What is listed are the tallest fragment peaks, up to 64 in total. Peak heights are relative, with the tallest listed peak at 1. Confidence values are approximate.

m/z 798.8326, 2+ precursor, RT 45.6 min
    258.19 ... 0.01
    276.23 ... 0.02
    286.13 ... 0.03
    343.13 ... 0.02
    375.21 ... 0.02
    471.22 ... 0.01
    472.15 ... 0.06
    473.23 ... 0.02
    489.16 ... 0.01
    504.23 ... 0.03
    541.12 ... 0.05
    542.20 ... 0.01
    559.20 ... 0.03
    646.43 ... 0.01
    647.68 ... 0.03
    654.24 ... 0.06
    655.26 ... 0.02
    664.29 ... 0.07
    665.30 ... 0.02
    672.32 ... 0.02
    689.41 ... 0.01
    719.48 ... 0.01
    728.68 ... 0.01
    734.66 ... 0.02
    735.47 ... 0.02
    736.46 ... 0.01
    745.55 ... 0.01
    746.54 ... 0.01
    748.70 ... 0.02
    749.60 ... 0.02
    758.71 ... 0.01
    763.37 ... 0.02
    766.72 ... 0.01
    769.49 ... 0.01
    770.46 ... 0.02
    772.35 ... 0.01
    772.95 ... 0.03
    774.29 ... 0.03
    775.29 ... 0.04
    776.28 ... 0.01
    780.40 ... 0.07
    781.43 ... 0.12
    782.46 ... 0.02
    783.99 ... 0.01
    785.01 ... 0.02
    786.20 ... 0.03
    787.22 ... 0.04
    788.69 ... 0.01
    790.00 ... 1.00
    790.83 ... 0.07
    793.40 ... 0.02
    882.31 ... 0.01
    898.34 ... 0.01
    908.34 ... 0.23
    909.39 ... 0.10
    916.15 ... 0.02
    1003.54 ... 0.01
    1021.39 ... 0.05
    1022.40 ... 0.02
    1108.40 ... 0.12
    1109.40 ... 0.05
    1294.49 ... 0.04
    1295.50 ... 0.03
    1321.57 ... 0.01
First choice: QC(+71.04)GESIDEC(+57.02)EVTR (75%); or something else (25%)
Measured neutral mass: 1595.651 Da
Peak labels:
y2: 276.23
y3: 375.21
y4: 504.23
y5: 664.29
y7: 908.34
y8: 1021.39
y9: 1108.40
y11: 1294.49
y11++: 647.68
y12++: 734.66
y6-H2O: 775.29
b2-NH3: 286.13
b4-NH3: 472.15
b5-NH3: 559.20
b7-H2O: 786.20
b7-NH3: 787.22
p-H2O++: 790.00
b4-NH3 isotope: 473.23
y5 isotope: 665.30
y7 isotope: 909.39
y8 isotope: 1022.40
y9 isotope: 1109.40
y11 isotope: 1295.50

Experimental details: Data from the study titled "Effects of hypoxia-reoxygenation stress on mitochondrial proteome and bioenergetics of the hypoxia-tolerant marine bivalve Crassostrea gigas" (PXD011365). Derived from Magallana gigas. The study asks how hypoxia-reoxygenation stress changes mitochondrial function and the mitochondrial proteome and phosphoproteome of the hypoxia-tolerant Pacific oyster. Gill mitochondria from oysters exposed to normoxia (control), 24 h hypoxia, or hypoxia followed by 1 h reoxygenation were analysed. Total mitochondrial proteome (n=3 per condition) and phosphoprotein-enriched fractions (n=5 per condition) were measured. Proteins were subjected to digestion with trypsin. MS/MS fragmentation: CID. Fragment m/z values are accurate only to about 0.5.